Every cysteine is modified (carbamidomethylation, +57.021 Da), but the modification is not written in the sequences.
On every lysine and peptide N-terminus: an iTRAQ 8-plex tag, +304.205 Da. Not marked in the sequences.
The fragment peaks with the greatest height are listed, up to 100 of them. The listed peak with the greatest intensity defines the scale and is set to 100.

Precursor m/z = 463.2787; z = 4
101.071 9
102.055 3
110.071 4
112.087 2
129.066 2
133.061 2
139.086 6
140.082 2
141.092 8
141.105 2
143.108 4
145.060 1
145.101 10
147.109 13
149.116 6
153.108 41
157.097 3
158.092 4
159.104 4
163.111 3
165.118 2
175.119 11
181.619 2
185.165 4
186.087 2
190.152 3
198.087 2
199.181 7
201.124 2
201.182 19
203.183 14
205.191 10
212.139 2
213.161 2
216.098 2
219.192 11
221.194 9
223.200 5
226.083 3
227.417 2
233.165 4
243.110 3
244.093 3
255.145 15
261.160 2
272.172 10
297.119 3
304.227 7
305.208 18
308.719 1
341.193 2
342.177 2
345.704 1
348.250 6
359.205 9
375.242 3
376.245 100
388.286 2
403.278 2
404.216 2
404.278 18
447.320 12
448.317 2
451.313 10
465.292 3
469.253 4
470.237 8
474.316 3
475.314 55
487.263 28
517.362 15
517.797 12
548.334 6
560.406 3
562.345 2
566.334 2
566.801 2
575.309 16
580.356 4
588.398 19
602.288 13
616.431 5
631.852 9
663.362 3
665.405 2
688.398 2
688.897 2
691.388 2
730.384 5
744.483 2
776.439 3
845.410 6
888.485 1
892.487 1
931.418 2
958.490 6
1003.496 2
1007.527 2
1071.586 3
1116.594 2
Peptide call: AVLIDKDQSPR
Chance of being right: 99%
Could also be: n/a
Precursor mass error: -1.4 ppm | Intensity explained: 51% | Cleavages seen: 10 of 10 | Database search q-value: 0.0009 | Species: Capra hircus | Order taken from the database: none
Ions assigned: 376.245 is b1, 475.314 is b2, 487.263 is y4, 588.398 is b3, 575.309 is y7++, 255.145 is y2-NH3, 602.288 is y5, 517.797 is y6++, 447.320 is a2, 175.119 is y1, 272.172 is y2, 359.205 is y3, 631.852 is y8++, 101.071 is imm(Q), 470.237 is y4-NH3, 348.250 is a1, 548.334 is DK internal, 158.092 is y1-NH3, 185.165 is VL-CO internal, 469.253 is y4-H2O, 663.362 is DKD internal, 560.406 is a3, 776.439 is IDKD internal, 244.093 is DQ internal, 112.087 is imm(R-NH3), 198.087 is QS-H2O internal, 688.897 is y9++ isotope, 342.177 is y3-NH3, 688.398 is y9++, 566.801 is y7-NH3++, 213.161 is VL internal, 216.098 is QS internal, 341.193 is y3-H2O

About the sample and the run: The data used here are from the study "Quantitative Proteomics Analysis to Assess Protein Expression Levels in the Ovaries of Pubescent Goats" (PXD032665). Material from Capra hircus was analysed. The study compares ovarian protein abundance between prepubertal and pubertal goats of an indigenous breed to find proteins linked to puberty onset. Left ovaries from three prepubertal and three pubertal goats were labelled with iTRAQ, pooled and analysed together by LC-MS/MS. Conditions of this sample: strain: Anhui white goat; material: ovary; itraq mix: prepubertal and pubertal ovaries. For digestion, trypsin was used. Acquisition was done on Q Exactive HF.